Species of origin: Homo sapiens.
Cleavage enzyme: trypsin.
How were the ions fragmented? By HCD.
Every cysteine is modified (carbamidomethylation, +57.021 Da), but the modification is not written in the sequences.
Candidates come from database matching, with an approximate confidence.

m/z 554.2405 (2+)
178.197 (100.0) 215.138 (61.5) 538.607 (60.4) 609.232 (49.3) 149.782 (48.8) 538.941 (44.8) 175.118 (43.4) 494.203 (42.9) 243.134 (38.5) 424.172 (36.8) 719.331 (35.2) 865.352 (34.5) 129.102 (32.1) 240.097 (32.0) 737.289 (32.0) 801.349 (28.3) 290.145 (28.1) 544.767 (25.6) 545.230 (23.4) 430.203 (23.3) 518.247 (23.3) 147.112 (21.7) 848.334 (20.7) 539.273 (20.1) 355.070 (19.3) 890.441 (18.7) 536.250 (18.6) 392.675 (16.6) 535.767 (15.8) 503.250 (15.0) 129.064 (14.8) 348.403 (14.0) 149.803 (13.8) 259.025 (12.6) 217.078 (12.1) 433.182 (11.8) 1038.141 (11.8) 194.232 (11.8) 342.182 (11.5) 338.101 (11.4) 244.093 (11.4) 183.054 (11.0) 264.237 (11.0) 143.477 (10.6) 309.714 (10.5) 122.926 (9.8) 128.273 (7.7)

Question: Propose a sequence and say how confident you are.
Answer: LEQQDGM[+15.9949]DR 99%

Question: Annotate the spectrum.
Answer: y1 175.118 | y2 290.145 | y4 494.203 | y5 609.232 | y6 737.289 | y7 865.352 | y7^2 433.182 | b2 243.134 | y4-64 430.203 | y7-64 801.349 | y7-17 848.334 | y7-18^2 424.172 | a2 215.138 | precursor-18^2 545.230

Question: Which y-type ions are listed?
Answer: y1, y2, y4, y5, y6 and y7.

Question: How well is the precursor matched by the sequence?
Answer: The deviation from the calculated m/z of 554.2404 is +0.2 ppm.

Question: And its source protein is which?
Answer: Integrin beta-2 (ITGB2, P05107), residues 676 to 684.

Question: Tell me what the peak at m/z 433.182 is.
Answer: m/z 433.182 = y7^2; the last 7 residues (QQDGMDR), charge 2+.